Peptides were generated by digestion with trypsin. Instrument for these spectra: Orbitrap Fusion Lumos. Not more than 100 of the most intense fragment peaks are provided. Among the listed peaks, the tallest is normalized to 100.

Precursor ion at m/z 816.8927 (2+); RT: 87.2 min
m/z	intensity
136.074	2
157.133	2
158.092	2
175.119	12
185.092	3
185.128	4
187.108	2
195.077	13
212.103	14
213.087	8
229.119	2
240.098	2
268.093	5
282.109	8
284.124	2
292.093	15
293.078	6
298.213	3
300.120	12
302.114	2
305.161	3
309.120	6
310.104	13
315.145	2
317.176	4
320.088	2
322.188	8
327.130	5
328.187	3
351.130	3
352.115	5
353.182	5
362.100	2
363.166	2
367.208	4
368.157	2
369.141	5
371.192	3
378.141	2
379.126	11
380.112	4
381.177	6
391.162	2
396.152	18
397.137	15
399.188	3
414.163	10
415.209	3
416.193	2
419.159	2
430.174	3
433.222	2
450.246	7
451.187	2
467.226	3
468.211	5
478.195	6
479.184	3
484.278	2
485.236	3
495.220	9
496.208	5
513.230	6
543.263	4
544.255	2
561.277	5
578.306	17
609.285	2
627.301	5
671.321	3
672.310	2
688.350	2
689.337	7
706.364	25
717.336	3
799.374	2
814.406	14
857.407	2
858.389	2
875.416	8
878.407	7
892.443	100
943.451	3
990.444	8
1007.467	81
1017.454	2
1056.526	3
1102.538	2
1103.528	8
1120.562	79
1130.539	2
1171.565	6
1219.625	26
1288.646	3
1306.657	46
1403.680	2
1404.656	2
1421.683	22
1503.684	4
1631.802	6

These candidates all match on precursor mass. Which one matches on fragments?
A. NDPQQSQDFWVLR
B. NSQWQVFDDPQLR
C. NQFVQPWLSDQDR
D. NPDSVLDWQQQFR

Select D (NPDSVLDWQQQFR). b and y ions with a match: 4 for A, 1 for B, 1 for C and 15 for D.

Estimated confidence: confident
Peak assignments: y1-NH3+ 158.092; y1+ 175.119; internal PD-CO 185.092; internal SV 187.108; b2-NH3+ 195.077; b2+ 212.103; internal PD 213.087; internal LD 229.119; internal PDS-H2O 282.109; internal PDS 300.120; internal DW 302.114; y2-NH3+ 305.161; b3-H2O+ 309.120; b3-NH3+ 310.104; internal WQ 315.145; y2+ 322.188; b3+ 327.130; internal VLD 328.187; b4-H2O+ 396.152; b4-NH3+ 397.137; internal PDSV 399.188; b4+ 414.163; internal DWQ 430.174; y3-NH3+ 433.222; y3+ 450.246; a5+ 485.236; b5-H2O+ 495.220; b5-NH3+ 496.208; b5+ 513.230; y4-NH3+ 561.277; y4+ 578.306; b6-NH3+ 609.285; internal PDSVLD 627.301; y5-NH3+ 689.337; y5+ 706.364; y6-NH3+ 875.416; y6+ 892.443; y7-NH3+ 990.444; y7+ 1007.467; y8-H2O+ 1102.538; y8-NH3+ 1103.528; y8+ 1120.562; y9+ 1219.625; y10-H2O+ 1288.646; y10+ 1306.657; y11-H2O+ 1403.680; y11-NH3+ 1404.656; y11+ 1421.683